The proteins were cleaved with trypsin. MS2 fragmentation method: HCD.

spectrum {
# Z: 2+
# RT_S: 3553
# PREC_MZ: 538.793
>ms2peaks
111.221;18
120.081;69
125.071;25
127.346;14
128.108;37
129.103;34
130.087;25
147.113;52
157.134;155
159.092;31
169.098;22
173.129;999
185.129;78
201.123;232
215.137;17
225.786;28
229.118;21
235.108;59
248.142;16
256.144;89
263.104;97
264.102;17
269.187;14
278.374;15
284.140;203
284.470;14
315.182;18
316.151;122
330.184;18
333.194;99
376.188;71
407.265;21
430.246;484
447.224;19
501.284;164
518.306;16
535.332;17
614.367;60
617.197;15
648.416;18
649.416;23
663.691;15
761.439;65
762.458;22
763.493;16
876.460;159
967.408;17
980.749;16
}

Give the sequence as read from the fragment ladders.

In neutral form, the 2+ precursor at m/z 538.793 has a mass of 1075.571 Da.

y-ion ladder, read starting at the C-terminus, from H2O plus a proton (19.018):
y1 147.113: +128.095 = K
y2 333.194: +186.081 = W
y3 430.246: +97.052 = P
y4 501.284: +71.038 = A
y5 614.367: +113.083 = L/I
y6 761.439: +147.072 = F
y7 876.460: +115.021 = D
Last y ion to whole peptide (MH+): 200.12 = a mass that would fit L/I + S, or T + V

b series, N-terminal end first, starting from the mass of a proton (1.007):
b2 201.123: +200.116 = a mass that would fit L/I + S, or T + V
b3 316.151: +115.028 = D

The steps fix [200.116 Da]DFLAPWK, where a mass stands for residues that they leave open. Leu and Ile weigh the same, so both are written L.

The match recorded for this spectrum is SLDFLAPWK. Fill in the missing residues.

Gap 200.116 -> SL (200.116)
Calculated mass 1075.570 Da; observed 1075.571 Da.

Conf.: high, 99%
Fragment annotation:
y1	147.113
y2	333.194
y3	430.246
y4	501.284
y5	614.367
y6	761.439
y7	876.460
b2	201.123
b3	316.151
y1-18	129.103
y1-17	130.087
y2-18	315.182
a2	173.129
int(LA-28)	157.134
int(AP)	169.098
int(LA)	185.129
int(LD)	229.118
int(DF-28)	235.108
int(PW-28)	256.144
int(DF)	263.104
int(PW)	284.140
int(LDF)	376.188
int(DFLA)	447.224
Imm-F	120.081
Imm-W	159.092